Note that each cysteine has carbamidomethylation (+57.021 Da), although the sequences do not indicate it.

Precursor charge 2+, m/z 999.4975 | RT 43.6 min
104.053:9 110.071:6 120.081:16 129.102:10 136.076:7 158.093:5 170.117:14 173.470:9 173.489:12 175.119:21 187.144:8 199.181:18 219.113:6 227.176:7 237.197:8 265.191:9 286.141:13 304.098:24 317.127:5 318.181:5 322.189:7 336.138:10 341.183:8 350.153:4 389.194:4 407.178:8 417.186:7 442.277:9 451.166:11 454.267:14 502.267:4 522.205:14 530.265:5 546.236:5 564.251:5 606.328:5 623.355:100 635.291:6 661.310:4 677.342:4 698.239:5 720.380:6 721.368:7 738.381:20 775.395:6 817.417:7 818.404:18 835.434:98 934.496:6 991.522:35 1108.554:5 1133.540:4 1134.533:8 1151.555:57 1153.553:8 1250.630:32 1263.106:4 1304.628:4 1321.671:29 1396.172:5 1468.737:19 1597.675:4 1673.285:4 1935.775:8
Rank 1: ILDGMFAVCGVPDSK(hib)FR, probability 0.90
Mods: hydroxyisobutyrylation on K15
Formula: C89H140N22O26S2
Theoretical neutral mass: 1996.9751 Da
Share of listed intensity explained: 74%
Source protein: Histidine--tRNA ligase, cytoplasmic (Hars1, Q61035)
Protein's organism: Mus musculus
Neutral mass: 1996.980 Da
Order taken from the database: D3-M5, S14-K15
Explained peaks: 104.053 immonium M | 120.081 immonium F | 158.093 y1-NH3 | 175.119 y1 | 199.181 a2 | 219.113 int. FA | 227.176 b2 | 286.141 int. LDG | 304.098 int. DGM | 317.127 int. VCG | 318.181 int. FAV | 322.189 y2 | 336.138 int. GMF | 350.153 int. MFA | 407.178 int. GMFA | 451.166 int. DGMF | 530.265 b5 | 606.328 y4-NH3 | 623.355 y4 | 677.342 b6 | 720.380 y5-H2O | 738.381 y5 | 817.417 y6-H2O | 818.404 y6-NH3 | 835.434 y6 | 934.496 y7 | 991.522 y8 | 1133.540 y9-H2O | 1134.533 y9-NH3 | 1151.555 y9 | 1250.630 y10 | 1304.628 y11-NH3 | 1321.671 y11 | 1468.737 y12

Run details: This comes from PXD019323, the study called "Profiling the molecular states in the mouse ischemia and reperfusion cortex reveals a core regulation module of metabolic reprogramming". The sample was taken from Mus musculus. Protein digestion was performed with trypsin. These are HCD spectra acquired on Q Exactive Plus.